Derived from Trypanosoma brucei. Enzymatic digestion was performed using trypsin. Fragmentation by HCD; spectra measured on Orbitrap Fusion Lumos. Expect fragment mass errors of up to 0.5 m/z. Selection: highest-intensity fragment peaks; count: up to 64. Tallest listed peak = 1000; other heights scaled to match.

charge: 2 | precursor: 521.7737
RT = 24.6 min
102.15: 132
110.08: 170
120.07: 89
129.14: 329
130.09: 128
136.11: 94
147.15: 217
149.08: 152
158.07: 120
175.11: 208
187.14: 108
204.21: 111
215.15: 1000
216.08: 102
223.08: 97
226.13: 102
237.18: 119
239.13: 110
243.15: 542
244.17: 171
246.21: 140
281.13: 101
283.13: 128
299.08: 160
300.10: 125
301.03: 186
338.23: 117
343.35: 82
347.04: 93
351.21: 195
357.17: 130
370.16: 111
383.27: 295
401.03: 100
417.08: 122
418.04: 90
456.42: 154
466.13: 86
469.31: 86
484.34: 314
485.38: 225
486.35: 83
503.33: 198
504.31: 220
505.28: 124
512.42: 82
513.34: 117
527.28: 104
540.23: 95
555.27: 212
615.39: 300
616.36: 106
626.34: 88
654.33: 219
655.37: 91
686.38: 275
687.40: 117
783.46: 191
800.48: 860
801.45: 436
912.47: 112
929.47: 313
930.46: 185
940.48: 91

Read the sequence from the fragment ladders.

The precursor at m/z 521.7737, charge 2+, has a neutral mass of 1041.533 Da.

Stepping through the y ions from the C-terminus, beginning from water plus a proton (19.018):
y1 147.15: +128.13 = K/Q
y2 246.21: +99.06 = V
y3 383.27: +137.06 = H
y4 484.34: +101.07 = T
y5 615.39: +131.05 = M
y6 686.38: +70.99 = A
y7 800.48: +114.10 = N
y8 929.47: +128.99 = E
Between the last y ion and the whole peptide (MH+): 113.07 = L/I

The b series goes from the N-terminus, and its starting value is a proton (1.007):
b2 243.15: +242.14 = a mass that would fit E + L/I, or K/Q + N
b3 357.17: +114.02 = N

The matched peptide is LENAMTHVK, calculated mass 1041.528 Da. Caveat: nothing in these steps tells L from I or K from Q.

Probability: 99%
Assigned peaks:
- 110.08: imm H
- 129.14: y1-H2O
- 147.15: y1
- 215.15: a2
- 243.15: b2
- 246.21: y2
- 357.17: b3
- 383.27: y3
- 484.34: y4
- 615.39: y5
- 616.36: y5+i
- 686.38: y6
- 687.40: y6+i
- 783.46: y7-NH3
- 800.48: y7
- 801.45: y7+i
- 912.47: y8-NH3
- 929.47: y8
- 930.46: y8+i